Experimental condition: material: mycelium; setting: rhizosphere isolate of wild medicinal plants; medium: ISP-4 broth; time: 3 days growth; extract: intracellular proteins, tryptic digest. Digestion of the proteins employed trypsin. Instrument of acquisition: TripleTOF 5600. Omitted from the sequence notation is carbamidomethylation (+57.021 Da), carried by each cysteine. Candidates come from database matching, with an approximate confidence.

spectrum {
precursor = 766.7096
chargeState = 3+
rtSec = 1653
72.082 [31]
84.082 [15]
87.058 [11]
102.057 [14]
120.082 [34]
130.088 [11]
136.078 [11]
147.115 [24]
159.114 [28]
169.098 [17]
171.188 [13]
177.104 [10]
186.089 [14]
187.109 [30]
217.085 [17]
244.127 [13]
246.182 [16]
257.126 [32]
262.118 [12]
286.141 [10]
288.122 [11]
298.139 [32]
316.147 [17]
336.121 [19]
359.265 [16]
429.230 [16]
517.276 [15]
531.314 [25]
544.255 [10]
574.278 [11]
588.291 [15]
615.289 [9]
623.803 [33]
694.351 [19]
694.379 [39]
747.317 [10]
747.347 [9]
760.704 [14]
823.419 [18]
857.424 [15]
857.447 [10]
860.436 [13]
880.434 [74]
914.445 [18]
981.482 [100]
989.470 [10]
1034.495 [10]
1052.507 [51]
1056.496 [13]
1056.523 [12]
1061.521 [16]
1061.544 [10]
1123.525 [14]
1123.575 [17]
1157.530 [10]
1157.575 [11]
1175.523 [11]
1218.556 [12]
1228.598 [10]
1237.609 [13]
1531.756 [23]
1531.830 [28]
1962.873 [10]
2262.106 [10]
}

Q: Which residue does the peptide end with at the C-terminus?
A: Lysine [K].

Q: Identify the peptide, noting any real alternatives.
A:
1. VSELDKGQGFNAATGEYGDLVK (confidence 99%)

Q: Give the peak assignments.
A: 72.082 (imm V) | 84.082 (imm K-NH3) | 120.082 (imm F) | 130.088 (y1-NH3) | 136.078 (imm Y) | 147.115 (y1) | 159.114 (a2) | 169.098 (b2-H2O) | 186.089 (internal GQ) | 187.109 (b2) | 244.127 (internal DK) | 246.182 (y2) | 257.126 (internal NAA) | 262.118 (internal FN) | 286.141 (internal GDL) | 298.139 (b3-H2O) | 316.147 (b3) | 336.121 (internal YGD) | 359.265 (y3) | 429.230 (b4) | 531.314 (y5) | 544.255 (b5) | 588.291 (b11^2+) | 615.289 (b12-NH3^2+) | 623.803 (b12^2+) | 694.379 (y6) | 760.704 (precursor-H2O^3+) | 823.419 (y7) | 857.447 (b8) | 880.434 (y8) | 914.445 (b9) | 981.482 (y9) | 1034.495 (y10-H2O) | 1052.507 (y10) | 1056.523 (y20^2+) | 1061.521 (b10) | 1123.575 (y11) | 1157.575 (b11-H2O) | 1228.598 (b12-H2O) | 1237.609 (y12)

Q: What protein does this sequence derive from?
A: Chaperonin GroEL (groEL, A0ABN8UUR1), residues 469 to 490.

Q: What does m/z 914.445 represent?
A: Identity of m/z 914.445: b9 - the first 9 residues (VSELDKGQG), charge 1+.

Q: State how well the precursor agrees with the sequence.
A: The deviation from the calculated m/z of 766.7131 is -4.6 ppm.